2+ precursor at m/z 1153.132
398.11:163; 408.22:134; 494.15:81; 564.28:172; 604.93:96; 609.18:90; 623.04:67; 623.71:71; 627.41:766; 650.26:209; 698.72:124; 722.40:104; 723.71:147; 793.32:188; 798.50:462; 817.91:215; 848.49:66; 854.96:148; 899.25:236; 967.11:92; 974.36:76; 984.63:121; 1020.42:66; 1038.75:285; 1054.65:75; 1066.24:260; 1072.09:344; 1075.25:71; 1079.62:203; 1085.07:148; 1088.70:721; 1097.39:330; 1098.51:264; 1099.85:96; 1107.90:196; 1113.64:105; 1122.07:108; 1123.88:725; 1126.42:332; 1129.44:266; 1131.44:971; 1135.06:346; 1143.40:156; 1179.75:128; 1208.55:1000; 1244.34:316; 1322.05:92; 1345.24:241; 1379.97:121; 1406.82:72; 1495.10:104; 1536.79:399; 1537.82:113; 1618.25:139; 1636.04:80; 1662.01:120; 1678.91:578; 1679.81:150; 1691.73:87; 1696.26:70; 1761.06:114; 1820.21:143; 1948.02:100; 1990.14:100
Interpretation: KTKGPDAASKLPLVTPHTQC(+57.02)R - very high, 99%
Modified residues: carbamidomethylation on C20
Formula: C99H169N31O30S
Calculated monoisotopic mass: 2304.2372 Da
Bonds covered: 10 of 20
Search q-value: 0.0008
Source protein: 26S proteasome regulatory subunit 4 (PSMC1, P62191)
Protein positions: 39-59
Neutral mass: 2304.249 Da
Order not shown by the fragments: K1-T2, G4-D6, S9-K10, P12-V14, P16-H17, T18-C20
Peak labels:
398.11:163 = b4-NH3; 408.22:134 = none; 494.15:81 = b5-H2O; 564.28:172 = y4; 604.93:96 = y10++; 609.18:90 = b6-H2O; 623.04:67 = none; 623.71:71 = none; 627.41:766 = b6; 650.26:209 = none; 698.72:124 = none; 722.40:104 = none; 723.71:147 = none; 793.32:188 = none; 798.50:462 = y6; 817.91:215 = none; 848.49:66 = none; 854.96:148 = none; 899.25:236 = y7; 967.11:92 = none; 974.36:76 = y18++; 984.63:121 = b10; 1020.42:66 = none; 1038.75:285 = y19++; 1054.65:75 = none; 1066.24:260 = b20++; 1072.09:344 = none; 1075.25:71 = none; 1079.62:203 = b11-H2O; 1085.07:148 = none; 1088.70:721 = none; 1097.39:330 = b11; 1098.51:264 = b11 M+1; 1099.85:96 = none; 1107.90:196 = none; 1113.64:105 = none; 1122.07:108 = none; 1123.88:725 = none; 1126.42:332 = none; 1129.44:266 = none; 1131.44:971 = none; 1135.06:346 = none; 1143.40:156 = none; 1179.75:128 = none; 1208.55:1000 = y10; 1244.34:316 = none; 1322.05:92 = none; 1345.24:241 = none; 1379.97:121 = none; 1406.82:72 = b14; 1495.10:104 = none; 1536.79:399 = y13; 1537.82:113 = y13 M+1; 1618.25:139 = none; 1636.04:80 = none; 1662.01:120 = none; 1678.91:578 = y15; 1679.81:150 = y15 M+1; 1691.73:87 = none; 1696.26:70 = none; 1761.06:114 = none; 1820.21:143 = none; 1948.02:100 = y18; 1990.14:100 = none

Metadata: Organism of origin: Homo sapiens. Enzyme used for proteolysis: trypsin. The mass spectrometer was LTQ Orbitrap Velos. Fragments were measured at unit resolution, so match them within 0.5 m/z.